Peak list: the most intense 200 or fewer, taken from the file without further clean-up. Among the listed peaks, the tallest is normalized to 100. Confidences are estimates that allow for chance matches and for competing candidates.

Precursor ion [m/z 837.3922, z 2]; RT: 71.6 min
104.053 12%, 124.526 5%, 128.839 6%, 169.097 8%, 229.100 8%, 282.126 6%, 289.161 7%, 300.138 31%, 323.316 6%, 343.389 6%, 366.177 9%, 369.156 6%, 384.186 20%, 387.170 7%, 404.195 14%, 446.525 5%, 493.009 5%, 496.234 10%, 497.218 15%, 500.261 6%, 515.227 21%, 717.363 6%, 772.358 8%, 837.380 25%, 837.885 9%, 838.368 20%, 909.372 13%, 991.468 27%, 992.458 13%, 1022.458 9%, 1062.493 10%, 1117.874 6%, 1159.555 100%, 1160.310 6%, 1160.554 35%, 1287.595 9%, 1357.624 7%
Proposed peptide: MPASQPAPSSGYGPGNR (99%)
PTMs: none | Formula: C70H108N22O24S | Share of listed intensity explained: 70% | Bonds covered: 9 of 16 | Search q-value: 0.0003 | Taxon: Physcomitrium patens | Measured neutral mass: 1672.770 Da
Explained peaks: 1159.56 = y12, 1160.55 = y12 13C, 300.14 = b3, 991.47 = y10, 515.23 = b5, 384.19 = int. PASQ, 497.22 = b5-18, 404.20 = y8^2+, 104.05 = immonium M, 496.23 = y10^2+, 1062.49 = y11, 1287.60 = y13, 229.10 = b2, 169.10 = int. PA, 1357.62 = y14-17, 289.16 = y2, 387.17 = b4, 500.26 = y5, 282.13 = b3-18, 369.16 = b4-18

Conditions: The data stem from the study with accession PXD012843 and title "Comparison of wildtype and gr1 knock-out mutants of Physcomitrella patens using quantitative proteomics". Organism: Physcomitrium patens. The sample: material: protonema; treatment: high light; time: 1 h; mixed genotypes: wild type background (plastid roGFP2 sensor line) and gr1 knockout. The enzyme used for digestion was trypsin. Data were collected with HCD fragmentation on Q Exactive.